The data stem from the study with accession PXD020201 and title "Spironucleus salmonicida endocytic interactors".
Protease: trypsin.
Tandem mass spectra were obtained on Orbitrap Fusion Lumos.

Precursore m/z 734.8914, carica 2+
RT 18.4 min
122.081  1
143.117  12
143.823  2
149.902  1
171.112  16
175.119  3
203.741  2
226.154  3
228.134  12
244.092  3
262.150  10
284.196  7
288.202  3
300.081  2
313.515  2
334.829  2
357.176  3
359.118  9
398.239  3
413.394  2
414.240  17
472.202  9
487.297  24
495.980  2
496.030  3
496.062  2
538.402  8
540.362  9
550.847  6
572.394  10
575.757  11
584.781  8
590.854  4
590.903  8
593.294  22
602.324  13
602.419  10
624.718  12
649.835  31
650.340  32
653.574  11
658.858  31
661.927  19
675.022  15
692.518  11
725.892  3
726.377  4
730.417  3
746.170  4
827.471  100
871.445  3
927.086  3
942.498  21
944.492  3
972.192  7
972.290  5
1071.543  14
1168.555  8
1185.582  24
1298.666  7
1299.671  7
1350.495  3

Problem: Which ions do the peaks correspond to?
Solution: 175.119 (y(1)), 288.202 (y(2)), 487.297 (y(4)), 602.324 (y(5)), 730.417 (y(6)), 827.471 (y(7)), 414.240 (y(7)^2), 942.498 (y(8)), 1071.543 (y(9)), 1185.582 (y(10)), 593.294 (y(10)^2), 1298.666 (y(11)), 649.835 (y(11)^2), 171.112 (b(2)), 284.196 (b(3)), 398.239 (b(4)), 1168.555 (y(10)-NH3), 584.781 (y(10)-NH3^2), 143.117 (a(2)), 726.377 (precursor-NH3^2), 226.154 (internal PK), 228.134 (internal IN), 244.092 (internal NE), 357.176 (internal INE), 359.118 (internal NED), 472.202 (internal INED), 650.340 (y(11)^2 isotope), 1299.671 (y(11) isotope)

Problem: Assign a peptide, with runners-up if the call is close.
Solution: AVINEDPKDAQIR, probability 99%

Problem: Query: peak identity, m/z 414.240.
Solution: What appears at m/z 414.240 is y(7)^2, namely the last 7 residues (PKDAQIR), charge 2+.

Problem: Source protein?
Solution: Kinesin-like protein (SS50377_14652, V6LLA7), residues 332 to 344.

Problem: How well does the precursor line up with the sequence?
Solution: Error +0.1 ppm vs. calculated m/z 734.8914.